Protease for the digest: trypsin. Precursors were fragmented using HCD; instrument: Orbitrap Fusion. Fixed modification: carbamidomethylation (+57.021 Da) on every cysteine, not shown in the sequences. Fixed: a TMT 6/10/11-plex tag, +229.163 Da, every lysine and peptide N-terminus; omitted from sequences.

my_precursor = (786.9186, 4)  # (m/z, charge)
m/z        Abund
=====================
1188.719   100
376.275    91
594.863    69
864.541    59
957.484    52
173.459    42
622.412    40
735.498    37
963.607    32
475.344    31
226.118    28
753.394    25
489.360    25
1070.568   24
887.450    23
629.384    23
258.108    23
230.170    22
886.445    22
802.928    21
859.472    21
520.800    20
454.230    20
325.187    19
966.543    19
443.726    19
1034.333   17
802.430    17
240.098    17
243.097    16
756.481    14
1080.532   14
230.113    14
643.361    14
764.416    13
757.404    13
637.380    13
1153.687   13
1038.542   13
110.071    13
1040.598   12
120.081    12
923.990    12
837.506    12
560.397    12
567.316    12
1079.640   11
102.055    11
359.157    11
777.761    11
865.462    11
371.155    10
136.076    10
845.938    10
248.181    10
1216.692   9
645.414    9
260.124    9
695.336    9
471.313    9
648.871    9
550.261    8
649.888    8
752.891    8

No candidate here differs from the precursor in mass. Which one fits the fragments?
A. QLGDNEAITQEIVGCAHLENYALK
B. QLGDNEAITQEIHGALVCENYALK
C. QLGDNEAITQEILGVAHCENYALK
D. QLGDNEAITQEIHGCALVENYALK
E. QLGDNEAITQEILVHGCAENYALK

Final answer: A, QLGDNEAITQEIVGCAHLENYALK.

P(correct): 99%
Fragment matches: 376.28 (y(1) +K), 489.36 (y(2) +L), 560.40 (y(3) +A), 837.51 (y(5) +NY), 966.54 (y(6) +E), 1079.64 (y(7) +L), 1216.69 (y(8) +H), 752.89 (y(11)(2+) +GCA), 802.43 (y(12)(2+) +V), 471.31 (b(2) +QL), 643.36 (b(4) +GD), 757.40 (b(5) +N), 886.45 (b(6) +E), 957.48 (b(7) +A), 1070.57 (b(8) +I), 359.16 (int(TQE)), 102.06 (imm. E), 110.07 (imm. H), 136.08 (imm. Y), 230.17 (tag ion), 802.93 (y(12)(2+) 13C), 887.45 (b(6) 13C)